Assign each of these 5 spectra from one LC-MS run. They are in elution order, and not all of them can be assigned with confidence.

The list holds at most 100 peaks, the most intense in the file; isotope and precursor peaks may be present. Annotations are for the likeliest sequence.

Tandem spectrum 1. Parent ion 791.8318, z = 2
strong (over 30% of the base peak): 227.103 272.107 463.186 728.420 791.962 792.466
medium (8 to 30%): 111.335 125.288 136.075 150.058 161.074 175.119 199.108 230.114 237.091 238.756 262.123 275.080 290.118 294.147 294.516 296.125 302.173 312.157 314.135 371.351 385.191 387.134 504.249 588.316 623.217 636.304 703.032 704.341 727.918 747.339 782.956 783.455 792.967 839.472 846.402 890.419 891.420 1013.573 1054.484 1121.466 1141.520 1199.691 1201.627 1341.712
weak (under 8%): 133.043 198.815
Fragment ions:
133.04	imm C(cam)
150.06	y1
161.07	a1
237.09	y2
262.12	a2
272.11	b2-18
290.12	b2
296.13	internal-PES-18
314.14	internal-PES
385.19	b3-18
387.13	internal-C[Carbamidomethyl]PE
463.19	y4
504.25	b4
623.22	y5
747.34	b6
846.40	b7
Rank 1: [Carbamidomethyl]-MTITDQVNC[Carbamidomethyl]PESM (confidence 0.65); else M[Carbamidomethyl]TITDQVNC[Carbamidomethyl]PESM (confidence 0.05)

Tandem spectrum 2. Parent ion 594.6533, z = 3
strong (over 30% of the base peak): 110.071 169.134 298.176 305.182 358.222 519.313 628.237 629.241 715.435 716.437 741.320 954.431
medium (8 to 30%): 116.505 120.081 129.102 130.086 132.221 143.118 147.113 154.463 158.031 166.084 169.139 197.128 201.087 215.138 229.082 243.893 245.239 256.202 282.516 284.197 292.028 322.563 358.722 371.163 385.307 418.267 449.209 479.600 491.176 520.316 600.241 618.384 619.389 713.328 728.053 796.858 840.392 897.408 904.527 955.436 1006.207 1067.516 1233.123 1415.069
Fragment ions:
110.07	imm H
120.08	imm F
129.10	y1-18
130.09	y1-17
147.11	y1
169.13	internal-PV-28
197.13	internal-PV
201.09	a2
215.14	internal-TL
229.08	b2
298.18	internal-PVT
305.18	y3
358.22	y7^2+
358.72	y7^2+ M+1
371.16	b6^2+
418.27	y4
449.21	b8^2+
491.18	b4
519.31	y5
520.32	y5 M+1
600.24	a5
618.38	y6
619.39	y6 M+1
628.24	b5
629.24	b5 M+1
713.33	a6
715.44	y7
716.44	y7 M+1
741.32	b6
840.39	b7
897.41	b8
954.43	b9
955.44	b9 M+1
1067.52	b10
Rank 1: [Delta:H(2)C(2)]-DSFDHLVGGIPVTLSAK (confidence 0.80)

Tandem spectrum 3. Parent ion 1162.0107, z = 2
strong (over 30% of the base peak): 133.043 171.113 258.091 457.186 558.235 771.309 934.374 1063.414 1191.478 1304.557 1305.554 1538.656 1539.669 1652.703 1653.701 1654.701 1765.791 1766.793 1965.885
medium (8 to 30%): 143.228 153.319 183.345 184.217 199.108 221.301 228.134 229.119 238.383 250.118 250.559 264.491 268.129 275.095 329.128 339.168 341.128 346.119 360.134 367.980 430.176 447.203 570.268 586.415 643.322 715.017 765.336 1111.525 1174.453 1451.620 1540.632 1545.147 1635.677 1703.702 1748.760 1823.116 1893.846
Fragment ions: none made
Rank 1: no peptide assigned

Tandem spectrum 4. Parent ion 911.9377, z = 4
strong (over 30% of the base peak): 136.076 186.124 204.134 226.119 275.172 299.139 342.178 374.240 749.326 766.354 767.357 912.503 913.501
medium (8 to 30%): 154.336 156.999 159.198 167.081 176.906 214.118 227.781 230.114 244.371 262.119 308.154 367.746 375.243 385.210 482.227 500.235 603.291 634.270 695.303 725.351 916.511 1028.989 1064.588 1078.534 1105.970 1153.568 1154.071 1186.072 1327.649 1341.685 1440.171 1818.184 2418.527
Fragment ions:
136.08	imm Y
186.12	a2
204.13	y2
214.12	b2
226.12	internal-PQ
230.11	internal-TQ
262.12	internal-FN
275.17	y3
342.18	b3
374.24	y4
375.24	y4 M+1
385.21	internal-PSVT
500.24	internal-PSVTD
603.29	b5
749.33	b6-17
766.35	b6
767.36	b6 M+1
916.51	y10
1186.07	y22^2+
1327.65	y25^2+
1341.69	y13
Rank 1: NVQFNYPQPSVTDVTQNSFHN[Deamidated]YFGGSEIVVAGK (confidence 0.75); else NVQFNYPQPSVTDVTQN[Deamidated]SFHNYFGGSEIVVAGK (confidence 0.10)

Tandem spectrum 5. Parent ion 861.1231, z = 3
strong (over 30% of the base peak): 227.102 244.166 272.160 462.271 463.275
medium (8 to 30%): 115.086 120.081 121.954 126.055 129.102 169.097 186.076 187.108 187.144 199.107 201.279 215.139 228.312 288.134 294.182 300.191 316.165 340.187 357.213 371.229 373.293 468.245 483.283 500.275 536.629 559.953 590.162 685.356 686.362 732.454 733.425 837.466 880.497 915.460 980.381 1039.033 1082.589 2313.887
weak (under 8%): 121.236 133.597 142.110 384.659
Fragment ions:
120.08	imm F
129.10	y1-18
169.10	internal-PA
187.14	internal-TI-28
199.11	internal-PE-28
215.14	internal-TI
227.10	internal-PE
244.17	a2
272.16	b2
294.18	y2
316.17	internal-PAF
340.19	internal-PEI
371.23	b3
462.27	y4
463.28	y4 M+1
468.25	internal-PEIQ
500.28	b4
685.36	b6
686.36	b6 M+1
733.43	y7
880.50	y8
915.46	b8-18
1082.59	y10
Rank 1: [Carbamidomethyl]-TLVEQGFTVPEIQTTFGTIPAFK (confidence 0.35)

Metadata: Enzyme: trypsin. Spectra from Q Exactive.